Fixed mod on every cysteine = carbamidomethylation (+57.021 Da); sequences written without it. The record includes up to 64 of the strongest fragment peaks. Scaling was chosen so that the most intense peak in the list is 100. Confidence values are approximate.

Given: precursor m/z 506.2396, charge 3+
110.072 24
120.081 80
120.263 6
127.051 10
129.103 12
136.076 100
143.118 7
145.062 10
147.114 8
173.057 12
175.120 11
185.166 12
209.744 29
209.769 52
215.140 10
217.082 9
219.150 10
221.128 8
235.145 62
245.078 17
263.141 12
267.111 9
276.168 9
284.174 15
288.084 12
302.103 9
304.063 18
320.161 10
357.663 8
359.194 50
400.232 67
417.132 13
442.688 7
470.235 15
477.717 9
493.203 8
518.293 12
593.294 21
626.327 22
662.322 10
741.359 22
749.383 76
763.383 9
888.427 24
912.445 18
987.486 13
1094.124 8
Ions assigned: 110.072 (immonium H), 120.081 (immonium F), 129.103 (y1-H2O), 145.062 (a2), 147.114 (y1), 173.057 (b2), 284.174 (y2), 288.084 (b3), 417.132 (b4), 470.235 (y4), 626.327 (y6), 741.359 (y7), 888.427 (y8), 987.486 (y9)
Best hit: DGDEIVFDGVGEHK
Confidence: 0.90
PTMs: none
Chemical formula: C65H97N17O25
Calculated mass: 1515.6842 Da
Share of listed intensity explained: 28%
Protein's organism: Toxoplasma gondii
Neutral mass: 1515.697 Da

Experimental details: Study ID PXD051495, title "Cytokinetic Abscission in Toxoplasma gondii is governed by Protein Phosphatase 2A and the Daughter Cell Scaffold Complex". This sample is of Toxoplasma gondii origin. Cleavage enzyme: trypsin. These spectra were measured on Q Exactive HF.